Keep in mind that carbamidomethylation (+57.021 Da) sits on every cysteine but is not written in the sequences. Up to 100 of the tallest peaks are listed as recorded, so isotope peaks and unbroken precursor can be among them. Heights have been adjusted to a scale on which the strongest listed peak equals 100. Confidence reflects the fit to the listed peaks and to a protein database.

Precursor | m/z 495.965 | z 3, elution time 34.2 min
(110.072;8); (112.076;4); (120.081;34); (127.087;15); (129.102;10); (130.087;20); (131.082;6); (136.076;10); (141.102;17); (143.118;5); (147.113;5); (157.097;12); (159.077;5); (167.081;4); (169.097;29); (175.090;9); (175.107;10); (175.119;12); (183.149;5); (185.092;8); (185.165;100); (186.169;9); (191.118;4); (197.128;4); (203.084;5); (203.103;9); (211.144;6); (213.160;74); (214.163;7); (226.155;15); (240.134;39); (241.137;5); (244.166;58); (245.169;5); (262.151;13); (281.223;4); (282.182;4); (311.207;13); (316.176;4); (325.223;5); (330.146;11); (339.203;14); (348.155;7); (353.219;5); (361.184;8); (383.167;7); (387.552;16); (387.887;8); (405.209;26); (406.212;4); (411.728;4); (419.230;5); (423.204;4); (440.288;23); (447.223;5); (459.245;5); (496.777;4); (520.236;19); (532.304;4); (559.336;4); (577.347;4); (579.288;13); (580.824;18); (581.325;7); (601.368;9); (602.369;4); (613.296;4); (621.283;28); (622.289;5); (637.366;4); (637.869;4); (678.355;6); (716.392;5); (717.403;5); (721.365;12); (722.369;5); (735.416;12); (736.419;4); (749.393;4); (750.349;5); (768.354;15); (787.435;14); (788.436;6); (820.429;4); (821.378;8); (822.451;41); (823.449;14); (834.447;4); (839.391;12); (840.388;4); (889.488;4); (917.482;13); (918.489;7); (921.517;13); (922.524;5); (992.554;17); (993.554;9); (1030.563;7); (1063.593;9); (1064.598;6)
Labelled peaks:
m/z 147.113: y1+
m/z 244.166: y2+
m/z 440.288: y4+
m/z 577.347: y5+
m/z 735.416: y7+
m/z 822.451: y8+
m/z 411.728: y8++
m/z 921.517: y9+
m/z 992.554: y10+
m/z 1063.593: y11+
m/z 532.304: y11++
m/z 580.824: y12++
m/z 387.552: y12+++
m/z 637.366: y13++
m/z 213.160: b2+
m/z 129.102: y1-H2O+
m/z 130.087: y1-NH3+
m/z 226.155: y2-H2O+
m/z 325.223: y3-H2O+
m/z 185.165: a2+
m/z 240.134: internal PAA
m/z 282.182: internal LPA
m/z 339.203: internal PAAV
m/z 353.219: internal LPAA
m/z 383.167: internal SSAH
m/z 110.072: H immonium
m/z 186.169: a2+ M+1
m/z 214.163: b2+ M+1
m/z 241.137: internal PAA M+1
m/z 245.169: y2+ M+1
m/z 387.887: y12+++ M+1
m/z 581.325: y12++ M+1
m/z 637.869: y13++ M+1
m/z 736.419: y7+ M+1
m/z 823.449: y8+ M+1
m/z 922.524: y9+ M+1
m/z 993.554: y10+ M+1
m/z 1064.598: y11+ M+1
Call: IVLPAAVSSAHPVPK
Est. probability: 0.99
Elemental formula: C69H116N18O18 | Bond coverage: 11 of 14 | Protein: Methionine aminopeptidase 1D, mitochondrial (METAP1D, Q6UB28) | Location: 52-66 | Protein's organism: Homo sapiens | Observed mass: 1484.873 Da | Residues the ladder does not order: I1-V2, S9-A10, P12-V13

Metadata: The sample was prepared from Homo sapiens. MS/MS fragmentation: HCD.